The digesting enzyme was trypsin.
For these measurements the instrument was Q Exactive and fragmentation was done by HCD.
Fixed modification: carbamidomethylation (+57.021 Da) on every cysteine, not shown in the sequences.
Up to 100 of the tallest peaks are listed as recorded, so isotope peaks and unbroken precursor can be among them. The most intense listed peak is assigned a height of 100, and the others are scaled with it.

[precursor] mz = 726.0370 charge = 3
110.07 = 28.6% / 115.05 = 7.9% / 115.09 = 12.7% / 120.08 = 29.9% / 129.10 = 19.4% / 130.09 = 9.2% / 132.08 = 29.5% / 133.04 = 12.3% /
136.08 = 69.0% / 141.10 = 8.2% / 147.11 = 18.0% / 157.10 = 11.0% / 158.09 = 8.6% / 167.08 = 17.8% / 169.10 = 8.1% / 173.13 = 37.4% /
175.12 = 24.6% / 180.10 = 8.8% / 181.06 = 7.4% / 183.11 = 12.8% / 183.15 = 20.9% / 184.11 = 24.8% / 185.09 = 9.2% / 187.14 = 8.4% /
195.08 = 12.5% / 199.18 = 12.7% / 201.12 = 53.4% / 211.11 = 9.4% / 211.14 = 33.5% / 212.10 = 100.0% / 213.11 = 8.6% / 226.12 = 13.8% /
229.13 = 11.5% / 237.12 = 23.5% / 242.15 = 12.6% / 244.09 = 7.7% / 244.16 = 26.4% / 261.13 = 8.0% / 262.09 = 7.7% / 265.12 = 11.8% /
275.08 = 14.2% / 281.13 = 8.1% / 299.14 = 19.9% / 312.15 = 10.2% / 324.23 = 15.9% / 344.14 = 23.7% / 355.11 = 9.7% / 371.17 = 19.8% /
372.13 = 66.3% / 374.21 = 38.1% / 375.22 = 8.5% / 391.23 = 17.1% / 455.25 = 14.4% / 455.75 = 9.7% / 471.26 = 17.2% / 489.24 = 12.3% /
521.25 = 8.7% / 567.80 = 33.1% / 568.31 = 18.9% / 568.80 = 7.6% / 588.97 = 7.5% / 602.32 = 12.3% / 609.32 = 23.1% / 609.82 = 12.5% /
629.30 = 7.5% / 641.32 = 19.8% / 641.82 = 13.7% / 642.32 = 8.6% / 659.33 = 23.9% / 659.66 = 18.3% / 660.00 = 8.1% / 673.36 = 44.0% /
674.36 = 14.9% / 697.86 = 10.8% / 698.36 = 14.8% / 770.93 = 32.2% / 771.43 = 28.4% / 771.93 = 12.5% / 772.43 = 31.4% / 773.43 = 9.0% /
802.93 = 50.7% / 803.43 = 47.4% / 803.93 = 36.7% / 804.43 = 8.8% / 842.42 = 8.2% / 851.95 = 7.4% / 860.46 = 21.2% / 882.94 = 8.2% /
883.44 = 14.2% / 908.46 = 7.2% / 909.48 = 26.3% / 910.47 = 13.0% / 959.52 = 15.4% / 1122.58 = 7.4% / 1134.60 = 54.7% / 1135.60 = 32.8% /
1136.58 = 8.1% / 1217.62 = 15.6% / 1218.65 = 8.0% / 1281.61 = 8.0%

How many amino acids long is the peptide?
Number of residues: 19.

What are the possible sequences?
ISPNCPLIM(ox)PQHVALDQAR
Confidence in the match: almost certain
Also possible: n/a

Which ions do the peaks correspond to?
175.12 is y(1)+ | 374.21 is y(3)+ | 489.24 is y(4)+ | 602.32 is y(5)+ | 673.36 is y(6)+ | 772.43 is y(7)+ | 909.48 is y(8)+ | 455.25 is y(8)++ | 1134.60 is y(10)+ | 567.80 is y(10)++ | 641.32 is y(11)++ | 697.86 is y(12)++ | 802.93 is y(14)++ | 882.94 is y(15)++ | 659.33 is y(17)+++ | 201.12 is b(2)+ | 158.09 is y(1)-NH3+ | 229.13 is y(2)-NH3+ | 609.32 is y(11)-CH4SO++ | 770.93 is y(14)-CH4SO++ | 183.11 is b(2)-H2O+ | 173.13 is a(2)+ | 324.23 is internal PLI | 371.17 is internal CPL | 372.13 is internal PNC | 471.26 is internal PLIM(ox) | 110.07 is H immonium | 133.04 is C(cam) immonium | 375.22 is y(3)+ M+1 | 455.75 is y(8)++ M+1 | 568.31 is y(10)++ M+1 | 568.80 is y(10)++ M+2 | 609.82 is y(11)-CH4SO++ M+1 | 641.82 is y(11)++ M+1 | 642.32 is y(11)++ M+2 | 659.66 is y(17)+++ M+1 | 660.00 is y(17)+++ M+2 | 674.36 is y(6)+ M+1 | 698.36 is y(12)++ M+1 | 771.43 is y(14)-CH4SO++ M+1 | 771.93 is y(14)-CH4SO++ M+2 | 773.43 is y(7)+ M+1 | 803.43 is y(14)++ M+1 | 803.93 is y(14)++ M+2 | 804.43 is y(14)++ M+3 | 883.44 is y(15)++ M+1 | 1135.60 is y(10)+ M+1